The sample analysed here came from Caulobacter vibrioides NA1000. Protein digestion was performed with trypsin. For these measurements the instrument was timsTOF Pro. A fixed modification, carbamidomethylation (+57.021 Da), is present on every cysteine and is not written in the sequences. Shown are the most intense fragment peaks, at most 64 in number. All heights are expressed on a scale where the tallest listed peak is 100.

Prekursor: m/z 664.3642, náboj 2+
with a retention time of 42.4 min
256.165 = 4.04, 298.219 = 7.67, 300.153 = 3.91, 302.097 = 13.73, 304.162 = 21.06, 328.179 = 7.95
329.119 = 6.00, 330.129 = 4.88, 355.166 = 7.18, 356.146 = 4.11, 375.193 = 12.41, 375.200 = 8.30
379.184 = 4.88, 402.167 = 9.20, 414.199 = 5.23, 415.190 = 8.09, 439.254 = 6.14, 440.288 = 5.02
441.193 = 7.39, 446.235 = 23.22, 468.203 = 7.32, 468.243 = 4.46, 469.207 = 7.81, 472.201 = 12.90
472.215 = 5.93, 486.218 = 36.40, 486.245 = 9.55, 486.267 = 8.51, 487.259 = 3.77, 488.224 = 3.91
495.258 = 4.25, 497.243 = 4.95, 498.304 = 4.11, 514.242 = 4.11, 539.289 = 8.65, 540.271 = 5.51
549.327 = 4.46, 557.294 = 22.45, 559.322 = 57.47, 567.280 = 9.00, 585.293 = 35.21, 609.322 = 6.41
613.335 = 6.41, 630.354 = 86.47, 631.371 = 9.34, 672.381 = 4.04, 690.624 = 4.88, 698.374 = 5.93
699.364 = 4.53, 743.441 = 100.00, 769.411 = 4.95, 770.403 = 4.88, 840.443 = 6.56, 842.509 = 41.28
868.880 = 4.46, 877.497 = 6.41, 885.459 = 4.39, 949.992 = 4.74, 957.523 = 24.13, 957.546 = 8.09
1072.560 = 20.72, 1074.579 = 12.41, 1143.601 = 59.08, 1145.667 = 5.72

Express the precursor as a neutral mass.
Neutral mass: 1326.714 Da; formula: (m/z − 1.00728) × 2.

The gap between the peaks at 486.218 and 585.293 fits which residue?
That is a gap of 99.075, so it matches valine (V) (residue mass 99.068).

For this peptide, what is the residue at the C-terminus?
R, arginine.

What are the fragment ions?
{"y(2) +ER": 304.162, "y(3) +A": 375.200, "y(4) +A": 446.235, "y(5) +L": 559.322, "y(6) +A": 630.354, "y(7) +L": 743.441, "y(8) +V": 842.509, "y(9) +D": 957.546, "y(10) +D": 1072.560, "y(11) +A": 1143.601, "b(3) +ALA": 256.165, "b(5) +DD": 486.218, "b(6) +V": 585.293, "b(7) +L": 698.374, "b(8) +A": 769.411, "y(6)-17": 613.335, "b(5)-18": 468.203, "b(6)-18": 567.280, "a(6)": 557.294, "int. ADD": 302.097, "int. DDV": 330.129}

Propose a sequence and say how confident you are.
ALADDVLALAAER - 99%

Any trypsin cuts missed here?
No.